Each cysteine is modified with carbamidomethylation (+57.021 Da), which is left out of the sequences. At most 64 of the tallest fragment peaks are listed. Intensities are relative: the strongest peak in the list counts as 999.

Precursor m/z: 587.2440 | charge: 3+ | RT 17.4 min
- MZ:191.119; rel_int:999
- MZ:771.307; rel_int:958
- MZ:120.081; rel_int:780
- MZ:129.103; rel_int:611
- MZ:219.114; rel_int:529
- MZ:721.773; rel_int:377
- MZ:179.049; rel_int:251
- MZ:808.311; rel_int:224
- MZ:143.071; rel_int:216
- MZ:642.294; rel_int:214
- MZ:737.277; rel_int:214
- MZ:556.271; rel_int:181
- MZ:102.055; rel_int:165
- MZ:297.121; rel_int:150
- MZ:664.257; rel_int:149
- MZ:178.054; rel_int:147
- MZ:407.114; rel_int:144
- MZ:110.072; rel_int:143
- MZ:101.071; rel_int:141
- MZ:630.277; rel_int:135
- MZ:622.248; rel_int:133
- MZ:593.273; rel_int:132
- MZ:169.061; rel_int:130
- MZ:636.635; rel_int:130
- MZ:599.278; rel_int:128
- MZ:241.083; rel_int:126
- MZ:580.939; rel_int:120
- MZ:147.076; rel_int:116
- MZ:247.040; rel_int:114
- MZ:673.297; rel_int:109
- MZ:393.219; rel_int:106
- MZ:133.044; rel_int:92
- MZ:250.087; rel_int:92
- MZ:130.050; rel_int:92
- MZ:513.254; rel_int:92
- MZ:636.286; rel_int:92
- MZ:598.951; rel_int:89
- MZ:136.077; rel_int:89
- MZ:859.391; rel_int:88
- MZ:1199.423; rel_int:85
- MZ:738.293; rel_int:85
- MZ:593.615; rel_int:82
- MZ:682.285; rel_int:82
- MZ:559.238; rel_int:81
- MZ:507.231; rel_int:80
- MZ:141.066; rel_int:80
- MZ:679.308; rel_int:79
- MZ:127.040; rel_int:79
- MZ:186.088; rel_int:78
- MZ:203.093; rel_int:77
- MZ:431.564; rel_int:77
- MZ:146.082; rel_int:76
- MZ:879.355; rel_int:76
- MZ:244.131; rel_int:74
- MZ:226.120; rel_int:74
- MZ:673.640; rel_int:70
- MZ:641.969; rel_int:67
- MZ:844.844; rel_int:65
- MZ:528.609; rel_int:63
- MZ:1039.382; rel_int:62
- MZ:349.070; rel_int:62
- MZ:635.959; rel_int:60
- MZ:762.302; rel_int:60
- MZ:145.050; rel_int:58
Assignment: AFVDKCCAADDKEAC
Assignment confidence: 99%
Next best: none close
Modifications: only the fixed ones
Precursor error: +5.1 ppm
Matched intensity: 52%
Cleavages seen: 13 of 14
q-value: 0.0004
Protein match: Albumin (ALB, P02769)
Species: Bos taurus
Observed mass: 1758.710 Da
Residues whose order the peaks leave open: K12-E13
Annotation: 102.055 E immonium, 120.081 F immonium, 133.044 C(cam) immonium, 179.049 y_1, 191.119 a_2, 219.114 b_2, 244.131 internal-DK, 250.087 y_2, 507.231 y_4, 622.248 y_5, 664.257 y_11^2+, 682.285 b_12-18^2+, 721.773 y_12^2+, 737.277 y_6, 762.302 y_13-18^2+, 771.307 y_13^2+, 808.311 y_7, 844.844 y_14^2+, 879.355 y_8, 1039.382 y_9, 1199.423 y_10

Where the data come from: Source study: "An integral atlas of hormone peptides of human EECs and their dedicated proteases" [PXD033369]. The material is from Homo sapiens. The sample: genotype: wild type. Enzyme field: none; sample not digested. Analysis was carried out on Orbitrap Exploris 480.